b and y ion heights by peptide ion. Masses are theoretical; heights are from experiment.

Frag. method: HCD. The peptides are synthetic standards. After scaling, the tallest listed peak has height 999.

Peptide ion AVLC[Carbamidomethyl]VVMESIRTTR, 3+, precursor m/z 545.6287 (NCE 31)
171.113 163 b2
175.119 52 y1
284.197 28 b3
367.219 21 y6++
431.741 31 y7++
444.228 9 b4
497.261 72 y8++
546.795 401 y9++
596.329 590 y10++
676.345 967 y11++
732.887 999 y12++
782.421 10 y13++
862.474 20 y7

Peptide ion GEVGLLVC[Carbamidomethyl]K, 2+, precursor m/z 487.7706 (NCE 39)
147.113 128 y1
187.071 652 b2
286.140 51 b3
307.143 999 y2
343.161 14 b4
406.212 377 y3
519.296 230 y4
632.380 67 y5
689.401 367 y6
788.470 101 y7

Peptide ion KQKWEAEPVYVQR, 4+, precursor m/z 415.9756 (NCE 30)
175.119 702 y1
257.161 41 b2
283.158 79 y4++
303.178 574 y2
402.246 705 y3
450.732 278 b7++
499.259 410 b8++
545.780 111 y9++
548.793 134 b9++
565.309 999 y4
700.378 52 b5
900.457 75 b7

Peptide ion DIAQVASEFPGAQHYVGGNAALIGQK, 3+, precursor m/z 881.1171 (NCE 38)
147.113 297 y1
229.118 999 b2
275.171 101 y2
300.155 460 b3
332.193 645 y3
428.214 293 b4
445.277 378 y4
527.282 99 b5
558.361 141 y5
629.398 149 y6
700.435 57 y7
792.418 46 y16++
840.944 270 y17++
871.500 45 y9
914.479 62 y18++
928.521 241 y10
1027.589 199 y11
1190.653 151 y12
1327.712 153 y13
1680.882 86 y17

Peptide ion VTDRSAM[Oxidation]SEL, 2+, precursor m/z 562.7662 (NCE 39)
132.102 787 y1
201.123 363 b2
261.145 40 y2
315.664 57 b6++
348.177 85 y3
389.182 184 b7++
432.698 29 b8++
472.251 282 b4
495.212 19 y4
497.219 21 b9++
559.283 176 b5
630.321 999 b6
777.356 745 b7
809.382 26 y7
864.388 449 b8
924.409 86 y8
993.431 270 b9
1025.457 155 y9

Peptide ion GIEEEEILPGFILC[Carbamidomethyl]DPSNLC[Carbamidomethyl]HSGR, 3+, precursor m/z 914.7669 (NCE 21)
171.113 53 b2
175.119 3 y1
232.140 2 y2
300.155 37 b3
319.172 3 y3
429.198 41 b4
456.231 4 y4
514.241 21 y9++
558.241 41 b5
571.754 6 y10++
616.262 5 y5
651.769 8 y11++
687.283 80 b6
708.311 21 y12++
729.346 3 y6
764.853 13 y13++
800.367 144 b7
838.388 8 y14++
866.898 21 y15++
913.451 146 b8
915.425 999 y16++
971.967 341 y17++
1010.504 3 b9
1027.474 34 y9
1028.509 164 y18++
1093.030 129 y19++
1142.501 5 y10
1157.551 81 y20++
1214.594 6 b11
1222.073 52 y21++
1286.594 20 y22++
1302.531 7 y11
1327.678 4 b12
1415.615 8 y12
1528.699 2 y13
1715.820 2 b15
1829.842 2 y16

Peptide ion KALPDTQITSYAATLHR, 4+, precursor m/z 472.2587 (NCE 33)
156.593 23 y2++
175.119 999 y1
200.139 79 b2
213.135 25 y3++
263.155 29 b5++
263.658 87 y4++
299.177 98 y5++
312.178 278 y2
313.223 504 b3
313.679 93 b6++
334.696 158 y6++
410.276 65 b4
416.227 356 y7++
425.262 285 y3
459.743 302 y8++
510.267 400 y9++
525.303 479 b5
526.310 614 y4
528.290 69 b10++
566.809 123 y10++
597.347 728 y5
626.351 159 b6
668.384 699 y6
754.409 332 b7
831.447 231 y7
867.493 35 b8
918.479 170 y8
1019.527 115 y9

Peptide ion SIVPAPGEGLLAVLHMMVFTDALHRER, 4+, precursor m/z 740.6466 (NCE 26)
175.119 28 y1
201.123 999 b2
300.192 367 b3
391.225 71 y6++
397.245 15 b4
468.282 14 b5
548.270 13 y13+++
572.797 5 y9++
585.964 5 y14+++
622.331 23 y10++
680.361 16 y17+++
687.851 15 y11++
710.406 5 y5
737.063 14 y19+++
753.371 20 y12++
780.077 8 y20+++
781.443 6 y6
799.084 20 y21+++
821.901 39 y13++
831.435 987 y22+++
855.114 98 y23+++
878.443 37 y14++
887.465 637 y24+++
896.470 15 y7
920.488 128 y25+++
921.504 94 b10
927.977 28 y15++
963.495 66 y16++
1020.037 41 y17++
1076.580 13 y18++
1105.090 38 y19++
1169.612 8 y20++
1198.122 16 y21++
1246.649 74 y22++
1282.167 7 y23++

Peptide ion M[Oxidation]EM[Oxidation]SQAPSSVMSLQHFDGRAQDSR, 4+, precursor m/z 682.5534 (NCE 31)
175.119 216 y1
262.151 999 y2
277.085 169 b2
377.178 156 y3
395.202 339 y7++
424.121 157 b3
506.247 85 y13+++
526.249 81 y9++
549.927 78 y14+++
576.274 101 y5
594.779 215 y10++
639.211 124 b5
640.971 64 y17+++
658.808 193 y11++
673.322 636 y18+++
710.248 225 b6
715.350 251 y12++
758.866 613 y13++
789.396 202 y7
824.386 671 y14++
873.921 236 y15++
917.437 261 y16++
960.953 266 y17++
1009.479 429 y18++
1044.998 94 y19++

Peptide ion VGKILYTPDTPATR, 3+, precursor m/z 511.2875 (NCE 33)
157.097 26 b2
175.119 82 y1
222.632 279 y4++
273.156 51 y5++
276.167 43 y2
285.192 79 b3
337.715 11 b6++
347.204 143 y3
379.196 551 y7++
388.239 38 b7++
398.276 141 b4
429.719 44 y8++
436.766 5 b8++
444.257 999 y4
511.360 135 b5
545.304 701 y5
660.331 364 y6
674.424 193 b6
716.893 8 y13++
757.384 663 y7
775.471 157 b7
858.432 37 y8
987.551 20 b9
1021.495 17 y9
1134.579 12 y10

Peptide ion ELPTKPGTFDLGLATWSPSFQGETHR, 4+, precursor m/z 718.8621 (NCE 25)
175.119 90 y1
207.116 13 y3++
243.134 675 b2
312.178 38 y2
340.187 13 b3
364.178 13 y6++
413.226 87 y3
437.712 32 y7++
444.542 25 y11+++
478.225 39 y12+++
481.228 30 y8++
486.263 23 b9++
529.754 784 y9++
539.599 19 y14+++
542.268 39 y4
543.777 33 b10++
573.270 646 y10++
596.301 42 y16+++
600.319 87 b11++
628.830 59 b12++
666.310 546 y11++
685.372 58 b13++
716.834 791 y12++
717.348 593 y19+++
720.890 37 b14++
727.348 123 y6
752.352 999 y13++
768.706 63 y21+++
808.894 145 y14++
811.405 54 y22+++
837.405 649 y15++
845.087 38 y23+++
874.417 66 y7
877.438 963 y24+++
893.947 62 y16++
951.461 66 y17++
956.496 28 b18++
961.449 47 y8
1058.501 440 y9
1086.547 47 b10
1145.533 209 y10
1152.556 121 y21++
1256.652 31 b12
1331.613 56 y11

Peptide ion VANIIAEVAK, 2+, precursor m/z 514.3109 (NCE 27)
147.113 73 y1
171.113 341 b2
218.150 90 y2
285.156 452 b3
315.695 4 y6++
317.218 69 y3
372.237 14 y7++
398.240 181 b4
429.258 46 y8++
446.261 71 y4
464.777 12 y9++
511.324 41 b5
517.298 464 y5
582.361 7 b6
630.382 999 y6
711.404 28 b7
743.466 227 y7
810.472 10 b8
857.509 535 y8
928.546 192 y9

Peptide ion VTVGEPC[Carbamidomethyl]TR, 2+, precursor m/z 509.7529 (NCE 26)
175.119 17 y1
201.123 446 b2
267.129 35 y4++
276.167 13 y2
300.192 6 b3
331.650 7 y5++
357.213 37 b4
360.161 5 y6++
409.695 202 y7++
436.197 11 y3
460.219 72 y8++
486.256 44 b5
533.250 779 y4
662.293 110 y5
719.314 999 y6
818.383 795 y7
919.430 135 y8

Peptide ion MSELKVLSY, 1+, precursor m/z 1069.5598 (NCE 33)
219.080 127 b2
269.113 23 y2
348.122 834 b3
382.197 21 y3
461.206 523 b4
589.301 196 b5
609.361 139 y5
688.370 999 b6
722.445 35 y6
801.454 341 b7
888.486 98 b8